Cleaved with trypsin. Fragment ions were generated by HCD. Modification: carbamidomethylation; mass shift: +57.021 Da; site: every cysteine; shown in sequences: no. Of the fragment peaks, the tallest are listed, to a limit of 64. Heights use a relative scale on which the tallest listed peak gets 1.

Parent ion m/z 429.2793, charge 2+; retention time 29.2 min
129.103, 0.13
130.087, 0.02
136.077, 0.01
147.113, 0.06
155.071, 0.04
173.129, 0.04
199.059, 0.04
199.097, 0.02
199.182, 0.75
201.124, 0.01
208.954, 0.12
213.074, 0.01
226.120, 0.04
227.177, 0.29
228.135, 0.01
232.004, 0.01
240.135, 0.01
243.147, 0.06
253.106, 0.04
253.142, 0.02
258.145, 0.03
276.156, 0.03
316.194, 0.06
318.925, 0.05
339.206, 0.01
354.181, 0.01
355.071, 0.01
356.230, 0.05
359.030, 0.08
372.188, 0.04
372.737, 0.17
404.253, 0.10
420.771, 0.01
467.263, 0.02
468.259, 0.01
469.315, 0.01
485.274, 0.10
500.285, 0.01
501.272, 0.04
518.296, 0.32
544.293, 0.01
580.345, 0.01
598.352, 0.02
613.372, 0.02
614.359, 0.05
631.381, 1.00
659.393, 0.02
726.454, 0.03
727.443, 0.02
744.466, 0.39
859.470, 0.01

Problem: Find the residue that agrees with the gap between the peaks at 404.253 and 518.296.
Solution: The separation is 114.043, consistent with asparagine (N) at residue mass 114.043.

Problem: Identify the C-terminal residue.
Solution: Lysine (K)

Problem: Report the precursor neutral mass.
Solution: 856.544 Da, where the mass equals 2 times (m/z − 1.00728).

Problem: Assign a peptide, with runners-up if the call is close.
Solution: {"LLINKEK": "firm"}

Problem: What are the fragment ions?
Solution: 129.103 is y(1)-H2O; 130.087 is y(1)-NH3; 147.113 is y(1); 199.182 is a(2); 227.177 is b(2); 228.135 is int. IN; 243.147 is int. NK; 258.145 is y(2)-H2O; 276.156 is y(2); 316.194 is y(5) 2+; 354.181 is int. NKE-H2O; 356.230 is int. INK; 372.188 is int. NKE; 372.737 is y(6) 2+; 404.253 is y(3); 469.315 is int. LINK; 485.274 is int. INKE; 500.285 is y(4)-H2O; 501.272 is y(4)-NH3; 518.296 is y(4); 613.372 is y(5)-H2O; 614.359 is y(5)-NH3; 631.381 is y(5); 726.454 is y(6)-H2O; 727.443 is y(6)-NH3; 744.466 is y(6)